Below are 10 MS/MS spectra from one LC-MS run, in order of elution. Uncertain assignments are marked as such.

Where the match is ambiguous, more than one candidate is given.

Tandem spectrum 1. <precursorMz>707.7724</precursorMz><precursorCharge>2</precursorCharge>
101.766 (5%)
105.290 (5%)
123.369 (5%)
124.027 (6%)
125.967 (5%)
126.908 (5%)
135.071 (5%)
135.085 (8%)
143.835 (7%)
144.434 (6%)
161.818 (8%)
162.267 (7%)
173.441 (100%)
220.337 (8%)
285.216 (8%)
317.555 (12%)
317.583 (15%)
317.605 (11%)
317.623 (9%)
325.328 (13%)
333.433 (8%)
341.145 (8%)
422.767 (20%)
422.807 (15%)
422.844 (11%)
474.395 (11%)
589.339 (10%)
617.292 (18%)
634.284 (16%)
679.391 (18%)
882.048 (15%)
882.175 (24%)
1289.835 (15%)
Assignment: unknown

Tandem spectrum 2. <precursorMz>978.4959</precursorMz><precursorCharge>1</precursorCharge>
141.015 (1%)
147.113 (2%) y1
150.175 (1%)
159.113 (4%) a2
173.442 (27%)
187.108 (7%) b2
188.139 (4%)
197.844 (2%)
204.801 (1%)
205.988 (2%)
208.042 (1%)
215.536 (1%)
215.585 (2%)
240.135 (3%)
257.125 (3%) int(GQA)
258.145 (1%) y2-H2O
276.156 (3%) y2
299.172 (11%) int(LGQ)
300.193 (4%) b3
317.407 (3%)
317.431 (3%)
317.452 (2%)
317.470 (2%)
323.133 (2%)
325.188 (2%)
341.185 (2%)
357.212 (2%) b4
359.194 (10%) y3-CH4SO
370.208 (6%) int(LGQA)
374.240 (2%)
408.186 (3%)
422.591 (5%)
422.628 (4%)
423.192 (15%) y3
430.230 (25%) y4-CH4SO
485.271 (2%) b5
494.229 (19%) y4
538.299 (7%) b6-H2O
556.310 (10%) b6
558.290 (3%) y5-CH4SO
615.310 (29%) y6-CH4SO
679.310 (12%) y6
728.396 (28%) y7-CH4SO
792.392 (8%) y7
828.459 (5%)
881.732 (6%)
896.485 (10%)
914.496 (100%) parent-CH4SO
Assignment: SVLGQAM(+15.99)EK
Confidence in the match: 99%
Also possible: none
Modified residues: oxidation on M7; Intensity explained: 77%; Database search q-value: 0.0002

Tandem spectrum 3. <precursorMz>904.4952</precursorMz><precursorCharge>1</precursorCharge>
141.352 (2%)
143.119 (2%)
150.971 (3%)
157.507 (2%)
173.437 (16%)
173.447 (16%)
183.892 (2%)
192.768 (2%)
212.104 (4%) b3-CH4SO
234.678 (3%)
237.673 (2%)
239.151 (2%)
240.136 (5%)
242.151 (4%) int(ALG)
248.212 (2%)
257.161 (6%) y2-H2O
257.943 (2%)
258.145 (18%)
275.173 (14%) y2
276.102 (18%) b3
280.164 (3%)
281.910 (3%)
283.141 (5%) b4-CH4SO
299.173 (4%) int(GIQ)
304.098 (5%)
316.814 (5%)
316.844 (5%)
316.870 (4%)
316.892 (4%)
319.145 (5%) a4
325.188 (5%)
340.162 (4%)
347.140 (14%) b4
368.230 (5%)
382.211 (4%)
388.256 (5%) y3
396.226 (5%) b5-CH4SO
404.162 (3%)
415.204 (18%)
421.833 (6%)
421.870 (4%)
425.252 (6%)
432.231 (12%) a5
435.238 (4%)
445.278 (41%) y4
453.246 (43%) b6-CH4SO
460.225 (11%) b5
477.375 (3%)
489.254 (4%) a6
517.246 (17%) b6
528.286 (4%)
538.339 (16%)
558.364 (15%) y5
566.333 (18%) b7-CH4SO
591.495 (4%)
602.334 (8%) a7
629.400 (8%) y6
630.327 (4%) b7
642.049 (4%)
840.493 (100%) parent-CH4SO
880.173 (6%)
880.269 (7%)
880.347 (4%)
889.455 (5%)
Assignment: AGM(+15.99)ALGIQK
Confidence in the match: 99%
Also possible: none
Modified residues: oxidation on M3; Intensity explained: 62%; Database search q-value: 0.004

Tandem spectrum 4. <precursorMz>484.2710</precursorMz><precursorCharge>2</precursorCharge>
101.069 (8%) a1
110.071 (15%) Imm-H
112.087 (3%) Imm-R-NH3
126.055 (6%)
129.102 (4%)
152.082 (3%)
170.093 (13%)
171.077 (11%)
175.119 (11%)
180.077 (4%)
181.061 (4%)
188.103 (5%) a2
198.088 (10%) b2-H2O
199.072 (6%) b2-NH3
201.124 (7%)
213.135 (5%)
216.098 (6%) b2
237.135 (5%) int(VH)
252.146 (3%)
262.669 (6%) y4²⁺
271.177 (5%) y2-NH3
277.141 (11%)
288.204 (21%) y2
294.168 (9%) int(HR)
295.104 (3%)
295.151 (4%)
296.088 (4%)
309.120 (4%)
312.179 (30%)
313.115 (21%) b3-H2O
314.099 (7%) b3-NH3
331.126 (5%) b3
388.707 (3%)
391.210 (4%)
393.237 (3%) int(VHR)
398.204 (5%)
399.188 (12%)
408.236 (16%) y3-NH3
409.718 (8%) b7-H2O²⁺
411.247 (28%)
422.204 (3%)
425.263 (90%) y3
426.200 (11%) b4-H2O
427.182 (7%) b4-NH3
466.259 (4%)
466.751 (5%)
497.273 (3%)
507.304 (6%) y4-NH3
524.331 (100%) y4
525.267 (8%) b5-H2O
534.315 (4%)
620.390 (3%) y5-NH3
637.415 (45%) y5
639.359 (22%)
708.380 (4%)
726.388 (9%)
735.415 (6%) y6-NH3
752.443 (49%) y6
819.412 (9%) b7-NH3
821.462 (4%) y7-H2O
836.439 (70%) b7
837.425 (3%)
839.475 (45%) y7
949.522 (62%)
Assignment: QSDLVHRI
Confidence in the match: 99%
Also possible: none
Modified residues: none; Intensity explained: 67%; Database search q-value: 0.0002

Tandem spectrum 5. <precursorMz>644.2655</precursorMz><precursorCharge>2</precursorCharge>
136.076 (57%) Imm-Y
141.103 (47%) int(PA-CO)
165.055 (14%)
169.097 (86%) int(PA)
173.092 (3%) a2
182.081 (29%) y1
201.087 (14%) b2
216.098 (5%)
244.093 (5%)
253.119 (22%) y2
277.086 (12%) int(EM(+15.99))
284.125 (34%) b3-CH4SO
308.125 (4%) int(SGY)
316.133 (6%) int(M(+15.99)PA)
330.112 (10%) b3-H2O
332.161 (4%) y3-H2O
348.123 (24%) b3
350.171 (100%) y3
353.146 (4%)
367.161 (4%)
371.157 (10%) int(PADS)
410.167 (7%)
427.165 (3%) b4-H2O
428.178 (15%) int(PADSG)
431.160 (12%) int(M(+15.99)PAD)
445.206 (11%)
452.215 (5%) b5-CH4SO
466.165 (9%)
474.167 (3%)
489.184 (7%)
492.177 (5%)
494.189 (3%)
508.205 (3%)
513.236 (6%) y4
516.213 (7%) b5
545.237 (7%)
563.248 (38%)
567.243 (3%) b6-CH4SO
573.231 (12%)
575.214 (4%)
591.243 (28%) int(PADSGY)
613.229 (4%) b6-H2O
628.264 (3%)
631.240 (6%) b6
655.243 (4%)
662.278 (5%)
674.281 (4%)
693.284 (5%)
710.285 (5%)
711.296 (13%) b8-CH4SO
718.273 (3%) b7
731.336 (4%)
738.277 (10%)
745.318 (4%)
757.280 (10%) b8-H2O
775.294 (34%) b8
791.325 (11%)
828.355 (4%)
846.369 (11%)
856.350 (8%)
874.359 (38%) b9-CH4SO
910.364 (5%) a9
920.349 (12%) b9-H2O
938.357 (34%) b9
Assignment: AEM(+15.99)PADSGYPAY
Confidence in the match: 99%
Also possible: none
Modified residues: oxidation on M3; Intensity explained: 76%; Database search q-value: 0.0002

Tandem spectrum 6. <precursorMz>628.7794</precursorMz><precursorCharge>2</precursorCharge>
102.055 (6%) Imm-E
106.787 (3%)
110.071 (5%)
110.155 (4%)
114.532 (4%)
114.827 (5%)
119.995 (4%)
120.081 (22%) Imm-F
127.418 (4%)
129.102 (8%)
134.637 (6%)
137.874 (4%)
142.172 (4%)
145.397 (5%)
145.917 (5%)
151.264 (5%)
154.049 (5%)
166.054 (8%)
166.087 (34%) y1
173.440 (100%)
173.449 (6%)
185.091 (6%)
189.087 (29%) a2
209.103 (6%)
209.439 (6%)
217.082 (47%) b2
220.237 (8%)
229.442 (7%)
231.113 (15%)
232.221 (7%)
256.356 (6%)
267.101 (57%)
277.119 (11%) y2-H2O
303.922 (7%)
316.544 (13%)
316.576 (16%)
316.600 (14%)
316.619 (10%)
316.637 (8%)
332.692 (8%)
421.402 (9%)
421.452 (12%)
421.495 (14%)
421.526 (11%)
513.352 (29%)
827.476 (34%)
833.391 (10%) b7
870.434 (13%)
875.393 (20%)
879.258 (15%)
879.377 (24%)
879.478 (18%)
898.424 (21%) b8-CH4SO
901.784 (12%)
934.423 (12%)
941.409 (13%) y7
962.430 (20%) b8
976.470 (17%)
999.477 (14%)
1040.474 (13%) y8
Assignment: SEVDRVM(+15.99)EEF
Confidence in the match: 90%
Also possible: none
Modified residues: oxidation on M7; Intensity explained: 26%; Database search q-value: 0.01

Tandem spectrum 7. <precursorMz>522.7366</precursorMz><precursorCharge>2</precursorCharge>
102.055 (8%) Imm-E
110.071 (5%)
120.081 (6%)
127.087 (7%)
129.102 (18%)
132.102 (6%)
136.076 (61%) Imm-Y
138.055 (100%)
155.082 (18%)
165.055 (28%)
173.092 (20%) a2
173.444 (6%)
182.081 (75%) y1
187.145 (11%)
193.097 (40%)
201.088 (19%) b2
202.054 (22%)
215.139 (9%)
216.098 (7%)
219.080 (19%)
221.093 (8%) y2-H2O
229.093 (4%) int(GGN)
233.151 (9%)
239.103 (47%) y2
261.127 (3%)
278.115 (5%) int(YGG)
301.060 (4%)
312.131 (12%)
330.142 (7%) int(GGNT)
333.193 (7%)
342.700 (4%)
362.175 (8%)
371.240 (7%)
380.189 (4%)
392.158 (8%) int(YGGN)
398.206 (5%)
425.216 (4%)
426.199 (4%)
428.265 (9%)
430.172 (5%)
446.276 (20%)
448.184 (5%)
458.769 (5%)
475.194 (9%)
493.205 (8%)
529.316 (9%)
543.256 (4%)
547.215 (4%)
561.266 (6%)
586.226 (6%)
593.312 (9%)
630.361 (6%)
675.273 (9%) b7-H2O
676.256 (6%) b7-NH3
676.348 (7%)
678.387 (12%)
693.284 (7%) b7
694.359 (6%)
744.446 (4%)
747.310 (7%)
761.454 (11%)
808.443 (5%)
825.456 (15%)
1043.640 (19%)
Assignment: AEYGGNTLGY
Confidence in the match: 90%
Also possible: none
Modified residues: none; Intensity explained: 33%; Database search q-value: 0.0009

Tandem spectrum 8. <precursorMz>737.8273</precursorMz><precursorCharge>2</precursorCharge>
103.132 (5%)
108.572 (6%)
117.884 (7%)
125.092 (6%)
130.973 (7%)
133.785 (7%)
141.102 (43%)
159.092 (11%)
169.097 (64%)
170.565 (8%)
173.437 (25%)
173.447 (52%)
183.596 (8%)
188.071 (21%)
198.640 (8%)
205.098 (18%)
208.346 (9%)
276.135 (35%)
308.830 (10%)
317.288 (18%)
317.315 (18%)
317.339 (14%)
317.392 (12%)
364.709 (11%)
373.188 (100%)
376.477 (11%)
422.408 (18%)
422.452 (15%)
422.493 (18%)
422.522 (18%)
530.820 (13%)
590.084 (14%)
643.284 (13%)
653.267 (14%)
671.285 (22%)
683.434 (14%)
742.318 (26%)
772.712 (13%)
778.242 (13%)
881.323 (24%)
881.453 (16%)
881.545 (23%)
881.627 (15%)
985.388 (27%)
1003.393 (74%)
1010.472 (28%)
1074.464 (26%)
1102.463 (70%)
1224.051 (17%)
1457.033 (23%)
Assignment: no peptide assigned

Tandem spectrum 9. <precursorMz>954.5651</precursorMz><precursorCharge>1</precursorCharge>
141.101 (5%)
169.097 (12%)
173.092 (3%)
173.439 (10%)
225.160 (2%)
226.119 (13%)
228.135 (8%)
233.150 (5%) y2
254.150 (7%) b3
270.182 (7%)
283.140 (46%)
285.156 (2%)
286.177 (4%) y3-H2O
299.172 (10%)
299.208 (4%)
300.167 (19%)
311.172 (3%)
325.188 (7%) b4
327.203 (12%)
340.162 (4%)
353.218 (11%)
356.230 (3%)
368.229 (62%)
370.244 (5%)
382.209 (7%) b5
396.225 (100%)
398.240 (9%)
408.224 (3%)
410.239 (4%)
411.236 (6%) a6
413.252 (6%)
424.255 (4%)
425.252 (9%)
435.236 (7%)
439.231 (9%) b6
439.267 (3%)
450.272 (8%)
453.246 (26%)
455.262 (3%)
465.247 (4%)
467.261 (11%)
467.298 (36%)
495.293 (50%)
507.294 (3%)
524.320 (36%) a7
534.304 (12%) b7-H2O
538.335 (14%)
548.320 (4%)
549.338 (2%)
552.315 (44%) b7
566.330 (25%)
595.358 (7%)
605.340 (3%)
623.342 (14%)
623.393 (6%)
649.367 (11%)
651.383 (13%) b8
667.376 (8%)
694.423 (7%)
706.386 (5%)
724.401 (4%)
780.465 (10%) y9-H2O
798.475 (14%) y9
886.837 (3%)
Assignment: GVPAGGLVATL
Confidence in the match: 95%
Also possible: none
Modified residues: none; Intensity explained: 21%; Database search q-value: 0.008

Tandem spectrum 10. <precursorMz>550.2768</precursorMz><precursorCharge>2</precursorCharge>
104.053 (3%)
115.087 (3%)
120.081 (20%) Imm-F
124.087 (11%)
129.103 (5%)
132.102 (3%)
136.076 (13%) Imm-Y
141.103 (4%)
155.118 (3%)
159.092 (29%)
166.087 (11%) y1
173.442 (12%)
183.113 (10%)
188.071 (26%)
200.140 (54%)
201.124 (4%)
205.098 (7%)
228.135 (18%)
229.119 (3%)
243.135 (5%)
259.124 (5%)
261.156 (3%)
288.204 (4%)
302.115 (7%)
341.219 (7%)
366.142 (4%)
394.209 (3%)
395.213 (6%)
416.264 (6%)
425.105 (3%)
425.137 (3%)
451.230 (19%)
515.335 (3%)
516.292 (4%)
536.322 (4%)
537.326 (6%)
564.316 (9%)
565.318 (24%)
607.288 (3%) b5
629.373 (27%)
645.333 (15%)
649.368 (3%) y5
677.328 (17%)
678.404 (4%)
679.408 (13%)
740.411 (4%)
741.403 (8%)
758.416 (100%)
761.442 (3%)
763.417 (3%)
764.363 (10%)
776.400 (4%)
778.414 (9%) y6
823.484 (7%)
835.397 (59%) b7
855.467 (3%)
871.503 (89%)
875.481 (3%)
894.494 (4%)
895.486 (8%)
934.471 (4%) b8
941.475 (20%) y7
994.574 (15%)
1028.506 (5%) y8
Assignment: ASYERLDVF
Confidence in the match: 99%
Also possible: none
Modified residues: none; Intensity explained: 18%; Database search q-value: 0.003

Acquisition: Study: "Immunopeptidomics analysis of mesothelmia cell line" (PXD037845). Sample origin: Homo sapiens. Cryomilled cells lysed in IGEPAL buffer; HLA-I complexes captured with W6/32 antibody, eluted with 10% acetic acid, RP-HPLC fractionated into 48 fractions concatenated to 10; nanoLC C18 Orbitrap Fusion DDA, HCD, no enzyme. No protease step here; the peptides were measured undigested. The spectra were recorded on Orbitrap Fusion.